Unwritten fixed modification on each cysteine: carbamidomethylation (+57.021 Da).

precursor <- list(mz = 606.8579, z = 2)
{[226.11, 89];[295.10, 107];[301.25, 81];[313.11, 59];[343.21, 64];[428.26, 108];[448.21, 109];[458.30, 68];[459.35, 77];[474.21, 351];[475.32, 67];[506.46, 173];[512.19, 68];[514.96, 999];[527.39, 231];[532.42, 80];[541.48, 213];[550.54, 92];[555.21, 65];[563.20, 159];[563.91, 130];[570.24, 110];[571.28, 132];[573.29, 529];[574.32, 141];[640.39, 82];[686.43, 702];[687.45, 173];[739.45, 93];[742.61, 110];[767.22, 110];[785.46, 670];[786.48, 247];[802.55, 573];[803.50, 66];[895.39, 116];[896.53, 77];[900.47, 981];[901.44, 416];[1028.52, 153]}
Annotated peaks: 474.21 [y3], 573.29 [y4], 686.43 [y5], 785.46 [y6], 900.47 [y7], 1028.52 [y8], 514.96 [y8^2], 563.20 [y9^2], 313.11 [b3], 428.26 [b4], 640.39 [b6], 739.45 [b7], 895.39 [b8], 448.21 [b8^2], 541.48 [b9^2], 555.21 [y4-H2O], 295.10 [b3-H2O], 475.32 [y3+i], 574.32 [y4+i], 687.45 [y5+i], 786.48 [y6+i], 896.53 [b8+i], 901.44 [y7+i]
Rank 1: SPKDVLVRWL (0.99)
Chemical formula: C57H93N15O14
Monoisotopic mass: 1211.7026 Da
Observed mass: 1211.701 Da
Stretches of unproven order: none

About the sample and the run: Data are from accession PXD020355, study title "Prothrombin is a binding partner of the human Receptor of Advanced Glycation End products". Origin (species): Homo sapiens. Pull-down from human plasma with the RAGE ectodomain, SDS-PAGE, in-gel reduction/alkylation, sequential trypsin then chymotrypsin digestion; nanoLC on a C18 PepMap column, LTQ-Orbitrap XL, positive ESI, DDA with top-9 CID. Sample conditions: material: plasma; extract: pull-down eluate, SDS-PAGE gel band, trypsin and chymotrypsin in-gel digest; fraction: gel spot 28. Enzyme: chymotrypsin. Fragmentation | CID. The fragment scans are low resolution (about ±0.5 m/z).